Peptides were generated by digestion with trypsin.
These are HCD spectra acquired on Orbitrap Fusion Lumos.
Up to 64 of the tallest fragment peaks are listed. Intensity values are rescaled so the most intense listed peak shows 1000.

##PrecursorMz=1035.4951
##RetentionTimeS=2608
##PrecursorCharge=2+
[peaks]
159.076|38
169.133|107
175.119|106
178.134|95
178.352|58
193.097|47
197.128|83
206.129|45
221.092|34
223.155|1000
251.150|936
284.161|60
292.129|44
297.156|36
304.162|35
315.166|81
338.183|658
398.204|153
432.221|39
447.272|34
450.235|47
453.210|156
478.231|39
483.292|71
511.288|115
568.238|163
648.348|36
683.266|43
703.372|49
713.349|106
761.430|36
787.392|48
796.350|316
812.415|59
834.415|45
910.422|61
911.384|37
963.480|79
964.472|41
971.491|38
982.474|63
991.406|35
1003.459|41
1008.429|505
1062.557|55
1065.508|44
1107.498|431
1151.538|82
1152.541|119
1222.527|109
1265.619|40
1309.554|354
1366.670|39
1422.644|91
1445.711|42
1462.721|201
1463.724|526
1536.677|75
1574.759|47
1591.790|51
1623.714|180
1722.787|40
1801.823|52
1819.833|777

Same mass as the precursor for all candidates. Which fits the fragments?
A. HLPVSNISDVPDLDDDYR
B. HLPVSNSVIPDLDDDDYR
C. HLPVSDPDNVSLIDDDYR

Candidate A. For the b and y ions, the match counts are 23 for A, 15 for B and 13 for C.

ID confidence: very strong, 99%
What each peak is: int PV-28 169.133; y1 175.119; int PV 197.128; a2 223.155; b2 251.150; int PVS 284.161; int SNI-18 297.156; int SNI 315.166; y2 338.183; int PVSN 398.204; b4 447.272; y3 453.210; int PVSNI 511.288; y4 568.238; b6 648.348; y5 683.266; b7 761.430; y6 796.350; y16^2 910.422; y7 911.384; b9 963.480; y8-17 991.406; y8 1008.429; b10 1062.557; y9 1107.498; y10 1222.527; y11 1309.554; y12 1422.644; y13 1536.677; y14 1623.714; y15 1722.787; y16-18 1801.823; y16 1819.833